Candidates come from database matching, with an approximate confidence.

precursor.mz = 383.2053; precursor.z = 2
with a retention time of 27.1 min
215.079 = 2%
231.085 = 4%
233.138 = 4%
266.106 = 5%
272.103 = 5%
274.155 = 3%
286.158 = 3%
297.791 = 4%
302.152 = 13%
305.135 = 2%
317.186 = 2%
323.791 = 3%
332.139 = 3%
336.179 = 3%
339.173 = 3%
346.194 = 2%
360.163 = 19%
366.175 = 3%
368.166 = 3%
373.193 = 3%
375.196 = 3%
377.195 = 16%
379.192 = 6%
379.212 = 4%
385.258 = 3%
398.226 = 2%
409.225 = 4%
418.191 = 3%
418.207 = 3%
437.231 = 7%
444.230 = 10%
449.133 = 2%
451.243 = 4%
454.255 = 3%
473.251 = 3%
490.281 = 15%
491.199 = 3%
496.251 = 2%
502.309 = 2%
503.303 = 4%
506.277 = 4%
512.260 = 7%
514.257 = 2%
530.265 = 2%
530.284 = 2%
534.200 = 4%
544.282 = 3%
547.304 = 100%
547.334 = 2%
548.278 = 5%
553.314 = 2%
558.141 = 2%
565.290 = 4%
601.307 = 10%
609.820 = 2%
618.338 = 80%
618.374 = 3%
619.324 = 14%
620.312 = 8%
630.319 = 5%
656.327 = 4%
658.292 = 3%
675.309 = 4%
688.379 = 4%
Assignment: FAGLMAR
Confidence in the match: very likely
PTMs: none | Elemental formula: C34H56N10O8S | Precursor error: -5.6 ppm | Explained intensity: 53% | Cleavages seen: 4 of 6 | Protein match: HemY domain membrane protein (CCNA_00073, A0A0H3C3P8) | Protein positions: 367-373 | Order not shown by the fragments: M5-R7
Peak identities:
215.079 = 2% unassigned
231.085 = 4% unassigned
233.138 = 4% unassigned
266.106 = 5% unassigned
272.103 = 5% unassigned
274.155 = 3% y5 2+
286.158 = 3% unassigned
297.791 = 4% unassigned
302.152 = 13% GLM internal
305.135 = 2% unassigned
317.186 = 2% unassigned
323.791 = 3% unassigned
332.139 = 3% unassigned
336.179 = 3% unassigned
339.173 = 3% unassigned
346.194 = 2% unassigned
360.163 = 19% unassigned
366.175 = 3% unassigned
368.166 = 3% unassigned
373.193 = 3% AGLM internal
375.196 = 3% unassigned
377.195 = 16% y3
379.192 = 6% unassigned
379.212 = 4% unassigned
385.258 = 3% unassigned
398.226 = 2% unassigned
409.225 = 4% unassigned
418.191 = 3% unassigned
418.207 = 3% unassigned
437.231 = 7% unassigned
444.230 = 10% unassigned
449.133 = 2% unassigned
451.243 = 4% unassigned
454.255 = 3% unassigned
473.251 = 3% y4-NH3
490.281 = 15% y4
491.199 = 3% unassigned
496.251 = 2% unassigned
502.309 = 2% unassigned
503.303 = 4% unassigned
506.277 = 4% unassigned
512.260 = 7% unassigned
514.257 = 2% unassigned
530.265 = 2% unassigned
530.284 = 2% y5-NH3
534.200 = 4% unassigned
544.282 = 3% unassigned
547.304 = 100% y5
547.334 = 2% unassigned
548.278 = 5% unassigned
553.314 = 2% unassigned
558.141 = 2% unassigned
565.290 = 4% unassigned
601.307 = 10% y6-NH3
609.820 = 2% unassigned
618.338 = 80% y6
618.374 = 3% unassigned
619.324 = 14% unassigned
620.312 = 8% unassigned
630.319 = 5% unassigned
656.327 = 4% unassigned
658.292 = 3% unassigned
675.309 = 4% unassigned
688.379 = 4% unassigned

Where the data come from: Sample species: Caulobacter vibrioides NA1000. Experimental condition: strain: NA1000; medium: PYE. Peptides were generated by digestion with trypsin. Mass spectrometer: timsTOF Pro.